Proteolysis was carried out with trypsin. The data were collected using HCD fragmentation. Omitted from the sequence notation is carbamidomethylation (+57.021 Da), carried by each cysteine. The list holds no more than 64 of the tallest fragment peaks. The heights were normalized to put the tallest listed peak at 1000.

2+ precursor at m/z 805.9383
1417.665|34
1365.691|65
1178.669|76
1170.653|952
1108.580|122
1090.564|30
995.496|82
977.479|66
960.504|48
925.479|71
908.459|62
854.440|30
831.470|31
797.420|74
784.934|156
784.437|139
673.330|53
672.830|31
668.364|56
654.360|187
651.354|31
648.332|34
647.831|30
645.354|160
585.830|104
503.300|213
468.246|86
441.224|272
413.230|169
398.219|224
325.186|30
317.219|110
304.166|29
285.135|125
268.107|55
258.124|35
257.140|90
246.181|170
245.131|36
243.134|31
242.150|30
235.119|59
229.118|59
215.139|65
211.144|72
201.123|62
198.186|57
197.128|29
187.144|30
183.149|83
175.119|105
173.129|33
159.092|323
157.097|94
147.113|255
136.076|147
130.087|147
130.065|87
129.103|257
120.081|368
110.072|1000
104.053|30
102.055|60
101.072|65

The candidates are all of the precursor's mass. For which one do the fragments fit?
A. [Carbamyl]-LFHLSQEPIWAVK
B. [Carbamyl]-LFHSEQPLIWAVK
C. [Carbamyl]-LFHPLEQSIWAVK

Option: C; peptide: [Carbamyl]-LFHPLEQSIWAVK. b and y ions matched: 14 for A, 14 for B and 16 for C.

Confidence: 99%
Fragment ions:
147.113 y1
246.181 y2
317.219 y3
503.300 y4
831.470 y7
1170.653 y10
585.830 y10++
654.360 y11++
157.097 b1
304.166 b2
441.224 b3
908.459 b7
995.496 b8
1108.580 b9
647.831 b10++
1365.691 b11
130.087 y1-NH3
645.354 y11-H2O++
977.479 b8-H2O
1090.564 b9-H2O
129.103 a1
413.230 a3
797.420 p-NH3++
173.129 int(SI-CO)
183.149 int(PL-CO)
201.123 int(SI)
211.144 int(PL)
215.139 int(LE-CO)
235.119 int(HP)
243.134 int(LE)
257.140 int(FH-CO)
258.124 int(WA)
285.135 int(FH)
468.246 int(PLEQ)
668.364 int(PLEQSI)
101.072 imm. Q
102.055 imm. E
110.072 imm. H
120.081 imm. F
159.092 imm. W
648.332 b10++ isotope